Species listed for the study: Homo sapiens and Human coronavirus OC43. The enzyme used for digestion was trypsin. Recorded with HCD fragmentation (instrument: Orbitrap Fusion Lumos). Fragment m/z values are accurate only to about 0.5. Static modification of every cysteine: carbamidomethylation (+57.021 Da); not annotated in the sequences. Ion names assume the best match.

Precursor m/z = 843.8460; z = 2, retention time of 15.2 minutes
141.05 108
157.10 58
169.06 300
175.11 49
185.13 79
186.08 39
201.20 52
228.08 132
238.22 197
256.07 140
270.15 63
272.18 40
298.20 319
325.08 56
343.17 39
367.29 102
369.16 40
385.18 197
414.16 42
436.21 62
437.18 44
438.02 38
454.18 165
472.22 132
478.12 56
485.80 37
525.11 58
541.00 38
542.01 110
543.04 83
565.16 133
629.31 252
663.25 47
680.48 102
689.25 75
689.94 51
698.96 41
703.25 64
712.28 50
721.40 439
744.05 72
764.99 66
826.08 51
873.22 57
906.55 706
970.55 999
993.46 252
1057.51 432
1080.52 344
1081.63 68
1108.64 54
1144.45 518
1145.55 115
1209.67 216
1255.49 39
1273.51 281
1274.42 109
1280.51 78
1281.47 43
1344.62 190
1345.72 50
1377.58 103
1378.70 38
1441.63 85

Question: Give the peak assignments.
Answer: 175.11 y1 +R, 629.31 y5, 970.55 y8 +PED, 485.80 y8^2, 1057.51 y9 +S, 1144.45 y10 +S, 1273.51 y11 +E, 1344.62 y12 +A, 1441.63 y13 +P, 721.40 y13^2, 764.99 y14^2 +S, 343.17 b4, 414.16 b5 +A, 1145.55 b12, 157.10 y1-H2O, 1255.49 y11-H2O, 141.05 b2-H2O, 228.08 b3-H2O, 325.08 b4-H2O, 1274.42 y11 13C, 1345.72 y12 13C

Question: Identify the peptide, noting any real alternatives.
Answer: ASSPAESSPEDSGYM[+15.9949]R
Confidence: high, 99%

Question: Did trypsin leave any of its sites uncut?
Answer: No missed sites.

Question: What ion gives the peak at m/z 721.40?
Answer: Identity of m/z 721.40: y13^2 - the last 13 residues (PAESSPEDSGYMR), charge 2+.

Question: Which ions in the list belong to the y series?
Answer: y1, y5, y8, y9, y10, y11, y12, y13 and y14.